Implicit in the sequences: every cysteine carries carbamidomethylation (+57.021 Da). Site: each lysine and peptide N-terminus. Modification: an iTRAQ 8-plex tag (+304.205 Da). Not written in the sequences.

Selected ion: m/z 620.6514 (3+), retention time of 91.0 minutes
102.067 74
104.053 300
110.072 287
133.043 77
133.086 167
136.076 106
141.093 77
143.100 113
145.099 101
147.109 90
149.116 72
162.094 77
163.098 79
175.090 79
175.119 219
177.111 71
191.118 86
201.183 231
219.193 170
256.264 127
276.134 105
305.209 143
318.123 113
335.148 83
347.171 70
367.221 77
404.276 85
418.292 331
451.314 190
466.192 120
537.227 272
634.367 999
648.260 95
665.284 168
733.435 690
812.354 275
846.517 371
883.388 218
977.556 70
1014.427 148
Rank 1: ITDVIMAFQAMCR
Est. probability: 99%
Modifications: only the fixed ones | Elemental formula: C73[13C]7H134N21[15N]O22S3 | Share of listed intensity explained: 67% | Bond coverage: 11 of 12 | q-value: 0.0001 | Source protein: Myosin-11 (MYH11, P35749) | Position in protein: 786-798 | Taxon: Homo sapiens | Neutral mass: 1858.932 Da
Annotated peaks:
mz,ion
104.053,immonium M
133.043,immonium C(cam)
175.119,y1
276.134,internal FQ
305.209,intact tag
318.123,y2-NH3
335.148,y2
347.171,internal AFQ
418.292,b1
466.192,y3
537.227,y4
634.367,b3
648.260,y5-NH3
665.284,y5
733.435,b4
812.354,y6
846.517,b5
883.388,y7
977.556,b6
1014.427,y8

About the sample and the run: organism=Homo sapiens. Sample conditions: material: uterosacral ligament connective tissue. Proteins were digested with trypsin. The instrument in this experiment was Q Exactive.